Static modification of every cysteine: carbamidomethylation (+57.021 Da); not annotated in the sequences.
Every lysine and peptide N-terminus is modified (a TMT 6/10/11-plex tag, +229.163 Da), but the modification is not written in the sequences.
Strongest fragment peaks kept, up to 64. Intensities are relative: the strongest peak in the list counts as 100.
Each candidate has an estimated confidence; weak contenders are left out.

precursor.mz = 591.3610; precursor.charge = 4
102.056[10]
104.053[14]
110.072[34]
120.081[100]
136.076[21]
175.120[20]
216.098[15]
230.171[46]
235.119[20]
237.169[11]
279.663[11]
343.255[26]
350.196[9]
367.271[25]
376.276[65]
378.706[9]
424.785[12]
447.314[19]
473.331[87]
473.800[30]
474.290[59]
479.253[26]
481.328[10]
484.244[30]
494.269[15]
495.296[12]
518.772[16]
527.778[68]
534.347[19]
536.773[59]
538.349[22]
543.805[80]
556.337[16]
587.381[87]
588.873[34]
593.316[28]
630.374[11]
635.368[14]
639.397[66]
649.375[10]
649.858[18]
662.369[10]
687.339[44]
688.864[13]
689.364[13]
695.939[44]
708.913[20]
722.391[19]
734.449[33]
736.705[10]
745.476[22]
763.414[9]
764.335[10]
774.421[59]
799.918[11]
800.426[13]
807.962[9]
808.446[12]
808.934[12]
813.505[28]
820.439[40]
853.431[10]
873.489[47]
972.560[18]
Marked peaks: y1 at 376.276 | y2++ at 367.271 | y3++ at 424.785 | y4++ at 481.328 | y5++ at 538.349 | y6++ at 588.873 | y7++ at 639.397 | y8++ at 695.939 | y9++ at 745.476 | b4 at 630.374 | b6 at 774.421 | b7 at 873.489 | b8 at 972.560 | a3 at 473.331 | immonium E at 102.056 | intact tag at 230.171
Proposed sequence: AISESGVVLTTNLDKK
How sure: confident
Next best: -
Chemical formula: C96[13C]12H187N22[15N]3O32 | Error: +2.6 ppm | Share of listed intensity explained: 32% | Protein match: Carboxylesterase 1C (Ces1c, P10959) | Position in protein: 243-258 | Protein's organism: Rattus norvegicus | Neutral mass: 2361.415 Da | Residues whose order the peaks leave open: A1-E4, S5-G6
Likely interfering peptide: IMLFTNEDDPHGNDSAK/4 at m/z 591.30, with y2 at 447.314 | y3 at 534.347 | b3 at 587.381 | y4 at 649.375 | b4 at 734.449 | y5 at 763.414 | y6 at 820.439

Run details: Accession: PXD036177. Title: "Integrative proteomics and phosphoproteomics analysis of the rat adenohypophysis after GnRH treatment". Sample: Rattus norvegicus. The sample: material: adenohypophysis; multiplexed conditions: negative control and GnRH (gonadorelin) treated. The peptides come from proteins digested with trypsin. Instrument: Q Exactive HF, HCD.